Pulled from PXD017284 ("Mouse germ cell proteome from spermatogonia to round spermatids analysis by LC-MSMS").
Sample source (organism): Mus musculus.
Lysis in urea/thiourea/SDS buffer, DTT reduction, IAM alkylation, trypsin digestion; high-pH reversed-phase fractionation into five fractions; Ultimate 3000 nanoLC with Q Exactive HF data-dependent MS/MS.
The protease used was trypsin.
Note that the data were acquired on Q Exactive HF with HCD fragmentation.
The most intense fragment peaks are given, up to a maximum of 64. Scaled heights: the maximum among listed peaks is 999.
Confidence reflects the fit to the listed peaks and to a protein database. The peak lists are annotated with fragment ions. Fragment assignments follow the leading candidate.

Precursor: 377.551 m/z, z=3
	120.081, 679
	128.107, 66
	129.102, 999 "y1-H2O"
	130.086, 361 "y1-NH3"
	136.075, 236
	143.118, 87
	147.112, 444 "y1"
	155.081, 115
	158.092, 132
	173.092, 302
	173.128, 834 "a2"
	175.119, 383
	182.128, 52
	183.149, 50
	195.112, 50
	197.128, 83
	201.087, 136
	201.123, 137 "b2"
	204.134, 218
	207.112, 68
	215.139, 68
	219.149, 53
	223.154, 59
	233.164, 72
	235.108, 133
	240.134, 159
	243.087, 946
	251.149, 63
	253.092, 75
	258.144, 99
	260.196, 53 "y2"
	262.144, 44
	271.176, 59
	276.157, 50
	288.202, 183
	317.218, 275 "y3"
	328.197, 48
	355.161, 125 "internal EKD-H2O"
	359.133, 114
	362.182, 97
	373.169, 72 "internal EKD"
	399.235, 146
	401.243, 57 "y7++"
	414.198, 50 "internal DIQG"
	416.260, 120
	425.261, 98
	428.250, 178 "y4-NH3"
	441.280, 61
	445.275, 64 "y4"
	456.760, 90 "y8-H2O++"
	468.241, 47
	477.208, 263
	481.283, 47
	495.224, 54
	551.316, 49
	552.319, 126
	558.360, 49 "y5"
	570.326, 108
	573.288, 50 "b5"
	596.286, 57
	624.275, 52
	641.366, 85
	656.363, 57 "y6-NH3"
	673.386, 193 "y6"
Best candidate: SLEKDIQGLK
Assignment confidence: secure, 99%
Formula: C49H87N13O17
Explained intensity: 39%
From protein: Cilia- and flagella-associated protein 57 (Cfap57, Q9D180)
Location: 932-941
Protein's organism: Mus musculus
Precursor neutral mass: 1129.631 Da
Order not fixed by the main ion series: S1-L2